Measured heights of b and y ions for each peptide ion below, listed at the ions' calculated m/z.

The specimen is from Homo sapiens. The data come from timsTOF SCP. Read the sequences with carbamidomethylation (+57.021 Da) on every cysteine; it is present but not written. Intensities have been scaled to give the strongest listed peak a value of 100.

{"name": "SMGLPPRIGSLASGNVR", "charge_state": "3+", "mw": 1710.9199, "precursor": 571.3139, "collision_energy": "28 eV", "mass_to_charge": [219.080, 276.101, 389.185, 455.252, 532.284, 565.325, 603.321, 613.852, 662.378, 718.920, 747.431], "intensity": [21, 43, 15, 27, 20, 15, 19, 35, 100, 35, 26], "ann": ["b2", "b3", "b4", "b9²⁺", "y5", "y11²⁺", "y6", "y12²⁺", "y13²⁺", "y14²⁺", "y15²⁺"]}

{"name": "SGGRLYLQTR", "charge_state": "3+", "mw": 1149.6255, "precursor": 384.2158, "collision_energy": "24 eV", "mass_to_charge": [276.167, 358.183, 404.225, 471.267, 503.793, 517.309, 532.304, 634.331, 680.373, 793.457], "intensity": [39, 61, 28, 49, 100, 22, 39, 48, 23, 35], "ann": ["y2", "b4", "y3", "b5", "y8²⁺", "y4", "y9²⁺", "b6", "y5", "y6"]}

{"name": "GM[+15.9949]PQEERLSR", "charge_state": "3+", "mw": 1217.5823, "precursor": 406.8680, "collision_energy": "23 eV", "mass_to_charge": [262.151, 330.693, 375.235, 395.214, 459.244, 507.770, 531.336, 559.218], "intensity": [7, 11, 10, 13, 13, 100, 5, 10], "ann": ["y2", "y5²⁺", "y3", "y6²⁺", "y7²⁺", "y8²⁺", "y4", "b5"]}

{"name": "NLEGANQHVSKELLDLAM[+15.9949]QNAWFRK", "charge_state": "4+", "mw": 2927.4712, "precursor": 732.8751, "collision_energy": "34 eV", "mass_to_charge": [228.134, 303.214, 357.177, 411.224, 414.198, 450.282, 475.254, 548.771, 584.290, 636.362, 640.832, 654.321, 698.346, 707.399, 710.863, 727.337, 754.888, 767.405, 811.430, 821.442, 939.998, 949.500, 963.464, 983.514, 1033.049, 1096.536, 1167.573, 1280.657], "intensity": [50, 52, 70, 50, 54, 78, 43, 60, 52, 53, 62, 47, 62, 100, 71, 49, 73, 19, 27, 40, 28, 43, 69, 66, 28, 35, 8, 9], "ann": ["b2", "y2", "b3", "y6²⁺", "b4", "y3", "y7²⁺", "y8²⁺", "y9²⁺", "y4", "y10²⁺", "b12²⁺", "y11²⁺", "y5", "b13²⁺", "b7", "y12²⁺", "b14²⁺", "y13²⁺", "y6", "y15²⁺", "y7", "b9", "y16²⁺", "y17²⁺", "y8", "y9", "y10"]}

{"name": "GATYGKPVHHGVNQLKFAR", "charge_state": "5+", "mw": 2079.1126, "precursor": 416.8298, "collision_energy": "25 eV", "mass_to_charge": [393.224, 438.756, 516.801, 521.319, 585.331, 634.404, 653.860, 876.505], "intensity": [44, 43, 69, 67, 100, 41, 30, 27], "ann": ["y3", "y7²⁺", "y9²⁺", "y4", "y10²⁺", "y5", "y11²⁺", "y7"]}

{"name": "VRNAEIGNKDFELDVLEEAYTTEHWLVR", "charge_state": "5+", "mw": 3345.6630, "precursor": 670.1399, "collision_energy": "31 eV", "mass_to_charge": [256.177, 274.187, 342.195, 355.708, 370.220, 387.271, 441.257, 521.277, 549.289, 570.299, 573.351, 602.809, 622.823, 638.328, 683.383, 687.344, 702.849, 710.410, 740.405, 743.886, 767.370, 801.400, 823.912, 839.452, 850.934, 854.448, 940.500, 1041.548, 1097.570, 1275.648], "intensity": [29, 40, 64, 51, 21, 34, 47, 42, 71, 48, 30, 49, 6, 39, 38, 56, 100, 18, 20, 39, 33, 42, 34, 42, 43, 14, 34, 16, 49, 22], "ann": ["b2", "y2", "b6²⁺", "y5²⁺", "b3", "y3", "b4", "y8²⁺", "b10²⁺", "b5", "y4", "y9²⁺", "b11²⁺", "y10²⁺", "b6", "b12²⁺", "y11²⁺", "y5", "b7", "b13²⁺", "y12²⁺", "b14²⁺", "y13²⁺", "y6", "b15²⁺", "b8", "y7", "y8", "b10", "y10"]}

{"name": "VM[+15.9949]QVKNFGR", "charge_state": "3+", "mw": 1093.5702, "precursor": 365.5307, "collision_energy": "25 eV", "mass_to_charge": [232.140, 247.111, 311.177, 375.170, 379.209, 460.737, 474.238, 493.252, 498.258, 621.347, 720.415], "intensity": [55, 17, 39, 29, 61, 61, 24, 100, 44, 76, 35], "ann": ["y2", "b2", "y5²⁺", "b3", "y3", "b8²⁺", "b4", "y4", "y8²⁺", "y5", "y6"]}

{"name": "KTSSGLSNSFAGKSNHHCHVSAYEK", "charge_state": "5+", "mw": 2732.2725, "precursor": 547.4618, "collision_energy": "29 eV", "mass_to_charge": [276.155, 439.219, 461.235, 497.227, 574.320, 597.288, 691.307, 775.394, 827.381, 936.434, 1130.505], "intensity": [70, 51, 55, 69, 100, 69, 23, 43, 32, 45, 32], "ann": ["y2", "y3", "b5", "y8²⁺", "b6", "y5", "y11²⁺", "b8", "y14²⁺", "y16²⁺", "y9"]}

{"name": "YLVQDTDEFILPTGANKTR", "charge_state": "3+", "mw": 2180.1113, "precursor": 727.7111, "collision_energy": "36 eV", "mass_to_charge": [276.167, 277.155, 374.209, 376.223, 404.262, 422.735, 479.277, 504.282, 518.305, 535.819, 589.342, 619.309, 646.363, 731.388, 747.411, 781.912, 835.383, 839.426, 844.464, 903.455, 952.989, 953.483, 957.548, 964.426, 1224.578], "intensity": [8, 46, 18, 21, 21, 52, 13, 17, 13, 27, 14, 8, 19, 6, 26, 28, 15, 23, 100, 15, 23, 16, 20, 10, 14], "ann": ["y2", "b2", "y7²⁺", "b3", "y3", "y8²⁺", "y9²⁺", "b4", "y4", "y10²⁺", "y5", "b5", "y6", "y13²⁺", "y7", "y14²⁺", "b7", "y15²⁺", "y8", "y16²⁺", "y17²⁺", "b17²⁺", "y9", "b8", "b10"]}

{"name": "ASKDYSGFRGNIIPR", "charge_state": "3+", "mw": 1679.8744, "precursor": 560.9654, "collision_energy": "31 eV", "mass_to_charge": [272.172, 287.171, 335.206, 385.256, 402.198, 413.256, 486.791, 498.340, 506.746, 515.301, 535.257, 558.817, 565.262, 592.278, 612.383, 640.349, 648.820, 652.294, 669.404, 697.862, 705.362, 709.315, 761.910, 805.426], "intensity": [33, 18, 3, 11, 57, 26, 28, 29, 21, 44, 5, 31, 23, 18, 35, 64, 19, 31, 32, 100, 11, 21, 27, 15], "ann": ["y2", "b3", "y6²⁺", "y3", "b4", "y7²⁺", "y8²⁺", "y4", "b9²⁺", "y9²⁺", "b10²⁺", "y10²⁺", "b5", "b11²⁺", "y5", "y11²⁺", "b12²⁺", "b6", "y6", "y12²⁺", "b13²⁺", "b7", "y13²⁺", "y14²⁺"]}

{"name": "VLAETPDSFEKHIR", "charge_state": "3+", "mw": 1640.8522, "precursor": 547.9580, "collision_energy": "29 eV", "mass_to_charge": [213.160, 288.203, 341.703, 413.239, 425.262, 458.754, 514.287, 516.267, 553.357, 564.793, 609.306, 615.317, 679.839, 682.399, 715.357, 771.899, 813.399, 829.468, 916.500, 1031.527, 1128.580], "intensity": [50, 82, 63, 7, 49, 87, 58, 100, 46, 80, 34, 44, 69, 24, 93, 15, 29, 18, 28, 50, 14], "ann": ["b2", "y2", "y5²⁺", "b4", "y3", "y7²⁺", "b5", "y8²⁺", "y4", "y9²⁺", "b11²⁺", "y10²⁺", "y11²⁺", "y5", "y12²⁺", "y13²⁺", "b8", "y6", "y7", "y8", "y9"]}

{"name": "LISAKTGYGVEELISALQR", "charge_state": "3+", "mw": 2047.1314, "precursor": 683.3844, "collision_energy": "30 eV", "mass_to_charge": [227.175, 303.178, 314.207, 344.211, 416.262, 446.250, 487.299, 495.785, 513.340, 560.306, 574.331, 614.387, 624.827, 671.409, 681.369, 687.415, 781.427, 800.499, 891.493, 911.489, 929.541, 1058.584], "intensity": [39, 35, 44, 61, 27, 18, 38, 75, 41, 49, 100, 32, 41, 36, 39, 27, 29, 12, 6, 28, 51, 26], "ann": ["b2", "y2", "b3", "y6²⁺", "y3", "b9²⁺", "y4", "b10²⁺", "b5", "b11²⁺", "y5", "b6", "b12²⁺", "b7", "b13²⁺", "y6", "b15²⁺", "y7", "b9", "y17²⁺", "y8", "y9"]}

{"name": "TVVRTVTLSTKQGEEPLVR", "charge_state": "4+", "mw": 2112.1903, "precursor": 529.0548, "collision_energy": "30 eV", "mass_to_charge": [274.187, 379.232, 387.271, 456.293, 484.324, 528.296, 557.341, 578.820, 613.367, 622.336, 656.409, 742.409, 757.457, 799.431, 870.541, 927.489, 957.573, 1055.584], "intensity": [64, 97, 51, 96, 100, 75, 25, 88, 49, 10, 89, 78, 87, 31, 49, 37, 33, 43], "ann": ["y2", "b7²⁺", "y3", "b4", "y4", "y9²⁺", "b5", "y10²⁺", "y5", "y11²⁺", "b6", "y6", "b7", "y7", "b8", "y8", "b9", "y9"]}

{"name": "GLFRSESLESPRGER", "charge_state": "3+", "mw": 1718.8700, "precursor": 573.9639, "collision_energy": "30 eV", "mass_to_charge": [307.672, 351.188, 361.183, 474.282, 515.767, 623.805, 680.354, 690.357, 701.369, 777.389, 890.473, 1019.516], "intensity": [44, 39, 34, 38, 100, 47, 40, 18, 5, 75, 32, 13], "ann": ["y5²⁺", "y6²⁺", "y3", "b4", "y9²⁺", "y11²⁺", "b12²⁺", "b6", "y6", "b7", "b8", "b9"]}